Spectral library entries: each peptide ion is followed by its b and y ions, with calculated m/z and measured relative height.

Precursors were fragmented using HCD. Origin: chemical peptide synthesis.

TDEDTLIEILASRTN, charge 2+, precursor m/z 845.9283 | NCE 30
133.061	2	y1
217.082	28	b2
234.108	8	y2
346.124	17	b3
390.210	14	y3
461.151	20	b4
477.242	29	y4
548.279	57	y5
562.199	15	b5
661.363	61	y6
675.283	25	b6
774.447	41	y7
788.367	11	b7
903.489	100	y8
917.410	14	b8
1016.573	71	y9
1030.494	8	b9
1129.658	16	y10
1230.705	11	y11
1345.732	8	y12
1457.748	6	b13

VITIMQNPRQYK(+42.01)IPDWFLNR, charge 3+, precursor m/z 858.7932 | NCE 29
175.119	3	y1
213.160	29	b2
314.207	20	b3
427.292	4	b4
474.240	15	y7++
530.782	1	y8++
549.314	4	y4
558.332	1	b5
686.391	1	b6
735.394	35	y5
757.911	1	b12++
800.433	3	b7
839.447	3	y12++
850.421	7	y6
887.973	30	y13++
944.995	28	y14++
947.473	56	y7
1009.024	36	y15++
1060.557	9	y8
1074.544	70	y16++
1131.086	30	y17++
1181.610	100	y18++
1230.663	4	y9
1238.152	4	y19++

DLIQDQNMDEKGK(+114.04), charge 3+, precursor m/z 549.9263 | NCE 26
229.118	100	b2
261.156	12	y1
288.161	2	y4++
318.177	18	y2
342.202	29	b3
345.674	2	y5++
411.195	6	y6++
446.272	11	y3
468.216	12	y7++
470.261	8	b4
532.245	10	y8++
575.315	23	y4
585.288	4	b5
589.759	33	y9++
653.788	84	y10++
690.342	65	y5
710.330	94	y11++
713.346	6	b6
821.382	24	y6
827.389	15	b7
935.425	24	y7
1063.484	4	y8
1178.511	16	y9

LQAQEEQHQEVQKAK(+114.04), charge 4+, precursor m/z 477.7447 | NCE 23
242.150	75	b2
261.156	4	y1
294.677	1	y4++
313.187	9	b3
332.193	4	y2
344.211	2	y5++
403.883	2	y9+++
441.246	2	b4
446.897	1	y10+++
460.288	5	y3
472.762	2	y7++
489.911	2	y11+++
532.597	17	y12+++
541.291	7	y8++
546.757	1	b9++
549.941	2	b14+++
556.276	100	y13+++
570.288	1	b5
588.346	9	y4
605.320	4	y9++
611.278	15	b10++
660.813	4	b11++
669.842	8	y10++
687.415	3	y5
724.842	1	b12++
734.363	40	y11++
798.392	2	y12++
816.457	1	y6

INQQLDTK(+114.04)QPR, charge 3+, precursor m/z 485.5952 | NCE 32
175.119	14	y1
228.134	19	b2
272.172	100	y2
321.688	5	y4++
356.193	10	b3
372.212	18	y5++
400.230	68	y3
429.725	5	y6++
484.251	17	b4
486.267	6	y7++
550.296	3	y8++
614.326	13	y9++
642.368	34	y4
671.347	8	y10++
712.362	2	b6
743.416	45	y5
813.410	2	b7
858.443	73	y6
971.527	50	y7
1099.585	29	y8

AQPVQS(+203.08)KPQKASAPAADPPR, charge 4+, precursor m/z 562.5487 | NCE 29
175.119	4	y1
185.116	5	y3++
200.103	47	b2
242.629	1	y4++
272.172	2	y2
362.193	12	y7++
369.224	100	y3
484.251	6	y4
485.260	1	b12+++
555.289	7	y5
626.326	5	y6
653.349	4	y13++
683.364	11	y18+++
717.397	1	y14++
723.378	14	y7
794.416	3	y8
881.448	3	y9
882.468	2	b16++
926.482	3	y16++
952.485	3	y10
1305.691	3	y13

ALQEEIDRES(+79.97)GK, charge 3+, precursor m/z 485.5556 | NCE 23
147.113	6	y1
185.128	32	b2
204.134	3	y2
313.187	5	b3
386.155	2	y6++
442.230	2	b4
442.697	4	y7++
507.219	5	y8++
571.740	30	y9++
635.769	100	y10++
654.777	9	b11++
692.311	9	y11++
771.303	2	y6

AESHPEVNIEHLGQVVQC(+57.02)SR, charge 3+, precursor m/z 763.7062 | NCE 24
425.178	24	b4
550.240	5	y4
592.304	14	y10++
622.289	43	b11++
649.309	10	y5
678.831	29	b12++
707.341	10	b13++
748.377	10	y6
771.371	14	b14++
820.905	14	b15++
870.439	5	b16++
876.436	10	y7
932.970	86	y16++
933.457	100	y8
934.469	19	b17++
1046.541	14	y9
1106.511	10	b10

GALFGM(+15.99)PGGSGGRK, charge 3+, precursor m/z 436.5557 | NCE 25
129.066	7	b2
147.113	1	y1
242.150	15	b3
358.196	34	y8++
389.218	1	b4
417.257	2	y4
431.714	8	y9++
460.224	59	y10++
504.289	2	y5
533.759	100	y11++
561.310	5	y6
590.301	27	y12++
618.332	4	y7
715.385	42	y8
919.441	2	y10

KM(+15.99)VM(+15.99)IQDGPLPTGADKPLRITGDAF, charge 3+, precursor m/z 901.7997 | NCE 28
166.086	18	y1
237.123	8	y2
276.138	16	b2
375.206	11	b3
468.220	13	b8++
516.746	8	b9++
522.241	5	b4
559.322	18	y10++
616.835	3	y11++
623.304	3	y6
635.326	11	b5
652.354	3	y12++
680.865	11	y13++
731.388	3	y14++
736.368	8	b14++
763.384	8	b6
779.405	8	y7
779.915	100	y15++
878.411	18	b7
884.983	5	y17++
892.489	5	y8
913.494	39	y18++
935.432	34	b8
971.007	11	y19++
989.541	82	y9
1035.037	11	y20++
1091.579	8	y21++
1117.636	26	y10
1145.569	32	b10
1214.631	5	y23++
1232.663	11	y11
1360.722	8	y13
1461.770	3	y14
1558.822	5	y15

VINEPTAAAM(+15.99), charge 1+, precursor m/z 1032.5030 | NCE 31
166.053	11	y1
213.160	8	b2
237.090	20	y2
308.127	10	y3
327.203	22	b3
379.165	9	y4
456.245	20	b4
577.265	100	y6
725.383	14	b7
796.420	14	b8
867.457	6	b9

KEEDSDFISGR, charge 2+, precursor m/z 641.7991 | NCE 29
175.119	5	y1
232.140	6	y2
258.145	18	b2
319.172	20	y3
387.187	8	b3
432.257	10	y4
502.214	13	b4
579.325	44	y5
589.246	3	b5
694.352	14	y6
704.273	13	b6
781.384	47	y7
851.342	4	b7
896.411	38	y8
964.426	4	b8
1025.453	91	y9
1051.458	2	b9
1154.496	100	y10